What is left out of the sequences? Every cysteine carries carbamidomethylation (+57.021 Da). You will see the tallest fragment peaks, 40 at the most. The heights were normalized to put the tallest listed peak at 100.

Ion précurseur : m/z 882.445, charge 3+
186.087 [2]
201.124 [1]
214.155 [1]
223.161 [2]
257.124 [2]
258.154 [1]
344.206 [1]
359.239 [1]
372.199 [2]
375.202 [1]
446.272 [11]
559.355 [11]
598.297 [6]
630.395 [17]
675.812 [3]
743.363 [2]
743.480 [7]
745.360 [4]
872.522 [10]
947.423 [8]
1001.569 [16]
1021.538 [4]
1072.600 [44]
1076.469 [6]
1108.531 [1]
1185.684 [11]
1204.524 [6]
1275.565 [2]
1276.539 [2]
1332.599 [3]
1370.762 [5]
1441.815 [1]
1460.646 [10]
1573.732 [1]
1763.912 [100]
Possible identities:
1. TRNPEFSDEQAGQIAEEIAISAIR, probability 99%
Mods: none
Elemental formula: C112H181N33O41
Protein match: Arginine--tRNA ligase (argS, A0A060HUS6)
Protein's organism: Nitrososphaera viennensis
Neutral mass: 2644.313 Da
Fragment ions: GQ internal = 186.087, IS internal = 201.124, QAG internal = 257.124, b2 = 258.154, a3 = 344.206, y3 = 359.239, b3 = 372.199, y4 = 446.272, y5 = 559.355, b5 = 598.297, y6 = 630.395, y7 = 743.480, b6 = 745.360, y8 = 872.522, b8 = 947.423, y9 = 1001.569, y10 = 1072.600, b9 = 1076.469, y11 = 1185.684, b10 = 1204.524, b11 = 1275.565, b12 = 1332.599, y13 = 1370.762, y14 = 1441.815, b13 = 1460.646, b14 = 1573.732

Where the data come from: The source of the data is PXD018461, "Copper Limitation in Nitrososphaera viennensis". Species of origin: Nitrososphaera viennensis EN76. The proteins were cleaved with trypsin. Mass spectrometer: Q Exactive Plus. The peak lists were processed by MaxQuant, which moves fragments of known charge to their 1+ m/z.